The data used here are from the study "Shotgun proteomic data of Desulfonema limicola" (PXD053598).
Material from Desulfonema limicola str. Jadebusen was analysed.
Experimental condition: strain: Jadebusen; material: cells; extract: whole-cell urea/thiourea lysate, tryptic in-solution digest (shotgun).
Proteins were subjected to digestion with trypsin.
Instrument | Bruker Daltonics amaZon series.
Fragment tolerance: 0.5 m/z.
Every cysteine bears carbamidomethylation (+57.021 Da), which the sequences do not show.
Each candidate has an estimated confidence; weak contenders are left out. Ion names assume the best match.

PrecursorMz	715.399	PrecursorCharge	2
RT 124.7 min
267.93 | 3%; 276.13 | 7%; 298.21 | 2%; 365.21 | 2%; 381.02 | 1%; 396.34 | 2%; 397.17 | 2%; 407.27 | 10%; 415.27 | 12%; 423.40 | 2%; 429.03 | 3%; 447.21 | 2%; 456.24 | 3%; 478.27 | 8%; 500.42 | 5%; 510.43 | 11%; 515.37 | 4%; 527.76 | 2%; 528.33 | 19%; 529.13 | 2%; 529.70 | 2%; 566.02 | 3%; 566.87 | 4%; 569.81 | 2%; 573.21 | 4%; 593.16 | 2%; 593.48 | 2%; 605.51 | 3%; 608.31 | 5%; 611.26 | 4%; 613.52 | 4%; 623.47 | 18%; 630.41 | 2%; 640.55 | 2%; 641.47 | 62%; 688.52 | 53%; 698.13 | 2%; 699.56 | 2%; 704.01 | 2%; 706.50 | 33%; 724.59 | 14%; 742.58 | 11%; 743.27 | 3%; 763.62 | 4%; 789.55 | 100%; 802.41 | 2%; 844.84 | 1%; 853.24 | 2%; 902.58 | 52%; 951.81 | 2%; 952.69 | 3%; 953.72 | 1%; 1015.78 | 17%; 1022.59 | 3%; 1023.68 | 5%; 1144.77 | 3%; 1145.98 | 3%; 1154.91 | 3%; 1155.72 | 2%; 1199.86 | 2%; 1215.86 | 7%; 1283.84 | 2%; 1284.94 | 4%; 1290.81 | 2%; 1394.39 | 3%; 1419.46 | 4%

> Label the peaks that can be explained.
y7 789.55
b6 641.47
y6 688.52
y8 902.58
parent-H2O^2 706.50
b5 528.33
b6-H2O 623.47
y9 1015.78
b7-H2O 724.59
b4 415.27
b5-H2O 510.43
b7 742.58
y3 407.27
y4 478.27
y11 1215.86
y2 276.13
a5 500.42
y11^2 608.31
b10 1023.68
a6 613.52
b9 952.69
y10 1144.77
b12 1283.84
b5 isotope 529.13
b4-H2O 397.17
b9 isotope 953.72

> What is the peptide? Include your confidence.
ITAELITPIAMEK
Certainty: near certain